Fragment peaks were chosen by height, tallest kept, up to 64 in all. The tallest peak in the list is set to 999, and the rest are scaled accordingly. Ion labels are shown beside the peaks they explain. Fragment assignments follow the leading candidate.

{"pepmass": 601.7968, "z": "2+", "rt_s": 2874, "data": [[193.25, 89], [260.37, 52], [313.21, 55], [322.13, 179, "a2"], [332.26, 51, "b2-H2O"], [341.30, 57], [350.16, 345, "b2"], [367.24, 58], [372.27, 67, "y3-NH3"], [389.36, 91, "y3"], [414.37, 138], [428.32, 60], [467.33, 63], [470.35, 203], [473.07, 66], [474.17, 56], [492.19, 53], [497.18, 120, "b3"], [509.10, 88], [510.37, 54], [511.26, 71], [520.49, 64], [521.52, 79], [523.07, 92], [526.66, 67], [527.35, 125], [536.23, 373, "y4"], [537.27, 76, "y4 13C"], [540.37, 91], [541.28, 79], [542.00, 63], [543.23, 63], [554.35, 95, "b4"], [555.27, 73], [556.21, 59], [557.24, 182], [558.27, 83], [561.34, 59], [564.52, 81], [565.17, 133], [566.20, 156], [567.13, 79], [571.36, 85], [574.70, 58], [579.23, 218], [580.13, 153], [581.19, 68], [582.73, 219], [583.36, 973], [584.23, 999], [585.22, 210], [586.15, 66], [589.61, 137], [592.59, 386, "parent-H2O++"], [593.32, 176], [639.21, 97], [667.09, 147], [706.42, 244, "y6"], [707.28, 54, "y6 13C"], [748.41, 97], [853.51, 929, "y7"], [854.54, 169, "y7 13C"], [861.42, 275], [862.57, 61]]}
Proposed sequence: [Carbamidomethyl]-YEFGIFNQK (moderate, 70%)
Measured neutral mass: 1201.579 Da

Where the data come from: Sampled organism(s): Mus musculus. Conditions of this sample: material: heart ventricle lysate; treatment: anti-RyR2 antibody. The proteins had been digested by trypsin. Recorded with CID fragmentation (instrument: LTQ Orbitrap Discovery). Fragment m/z values are accurate only to about 0.5.